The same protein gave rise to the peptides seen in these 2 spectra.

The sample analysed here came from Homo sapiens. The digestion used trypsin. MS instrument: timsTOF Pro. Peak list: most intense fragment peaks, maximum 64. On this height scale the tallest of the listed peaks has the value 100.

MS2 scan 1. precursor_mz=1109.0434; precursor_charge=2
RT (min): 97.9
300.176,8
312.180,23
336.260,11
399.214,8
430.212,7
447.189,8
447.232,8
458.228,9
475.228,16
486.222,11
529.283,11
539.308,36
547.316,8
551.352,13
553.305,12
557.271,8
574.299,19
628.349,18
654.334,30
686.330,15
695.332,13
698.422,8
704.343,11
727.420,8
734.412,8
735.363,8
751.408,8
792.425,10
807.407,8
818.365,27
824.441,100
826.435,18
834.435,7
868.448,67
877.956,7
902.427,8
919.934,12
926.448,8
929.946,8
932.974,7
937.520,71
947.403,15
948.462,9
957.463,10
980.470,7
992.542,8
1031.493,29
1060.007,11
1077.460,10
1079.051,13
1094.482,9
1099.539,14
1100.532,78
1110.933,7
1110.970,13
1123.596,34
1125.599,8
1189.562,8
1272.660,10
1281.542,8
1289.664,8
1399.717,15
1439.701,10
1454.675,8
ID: VGFGNVEDEFWLGLDNIHR
Chance of being right: 0.99
Not ruled out: none in contention
Marked peaks: 824.441 [y(7)]; 1100.532 [precursor-NH3(2+)]; 937.520 [y(8)]; 539.308 [y(4)]; 1123.596 [y(9)]; 654.334 [y(5)]; 818.365 [b(8)]; 312.180 [y(2)]; 574.299 [b(6)]; 475.228 [b(5)]; 1399.717 [y(11)]; 947.403 [b(9)]; 553.305 [y(9)-H2O(2+)]; 919.934 [y(15)-H2O(2+)]; 1077.460 [b(10)-NH3]; 957.463 [y(16)(2+)]; 1094.482 [b(10)]; 948.462 [y(16)-H2O(2+)]; 557.271 [b(6)-NH3]; 807.407 [y(7)-NH3]

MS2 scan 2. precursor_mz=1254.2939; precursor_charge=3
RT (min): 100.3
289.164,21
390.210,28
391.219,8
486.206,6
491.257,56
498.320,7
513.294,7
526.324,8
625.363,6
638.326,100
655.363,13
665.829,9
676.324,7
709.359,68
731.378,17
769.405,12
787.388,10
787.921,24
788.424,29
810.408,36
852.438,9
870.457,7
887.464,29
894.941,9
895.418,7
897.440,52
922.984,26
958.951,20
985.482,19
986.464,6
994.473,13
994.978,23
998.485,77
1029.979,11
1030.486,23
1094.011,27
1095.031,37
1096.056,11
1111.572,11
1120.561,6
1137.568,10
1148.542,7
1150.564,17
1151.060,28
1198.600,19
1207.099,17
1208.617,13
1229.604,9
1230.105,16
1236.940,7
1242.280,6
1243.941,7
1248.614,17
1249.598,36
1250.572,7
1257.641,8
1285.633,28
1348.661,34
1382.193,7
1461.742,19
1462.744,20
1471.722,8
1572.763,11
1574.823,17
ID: LEGLLENTDYTVLLQAAQDTTWSSITSTAFTTGGR
Chance of being right: 0.99
Not ruled out: none in contention
Marked peaks: 638.326 [y(6)]; 998.485 [y(10)]; 709.359 [y(7)]; 491.257 [y(5)]; 897.440 [y(9)]; 1249.598 [b(11)]; 810.408 [y(8)]; 1348.661 [b(12)]; 1151.060 [y(22)(2+) iso1]; 390.210 [y(4)]; 1285.633 [y(13)]; 1094.011 [y(21)(2+)]; 994.978 [y(19)(2+) iso1]; 1030.486 [y(20)(2+) iso1]; 289.164 [y(3)]; 958.951 [y(18)(2+)]; 1462.744 [b(13) iso1]; 1461.742 [b(13)]; 985.482 [b(9)]; 1198.600 [y(12)]; 1207.099 [y(23)(2+)]; 1248.614 [precursor-NH3(3+)]; 1150.564 [y(22)(2+)]; 1574.823 [b(14)]; 994.473 [y(19)(2+)]; 655.363 [b(6)]; 769.405 [b(7)]; 1029.979 [y(20)(2+)]; 1111.572 [y(11)]; 1572.763 [y(15)]; 852.438 [b(8)-H2O]; 526.324 [b(5)]; 1471.722 [y(14)]; 870.457 [b(8)]; 1148.542 [b(10)]

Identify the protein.
Tenascin-R (TNR, Q92752).

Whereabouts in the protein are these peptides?
LEGLLENTDYTVLLQAAQDTTWSSITSTAFTTGGR (1096-1130), VGFGNVEDEFWLGLDNIHR (1199-1217).

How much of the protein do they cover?
Coverage = 54/1358 residues = 4%.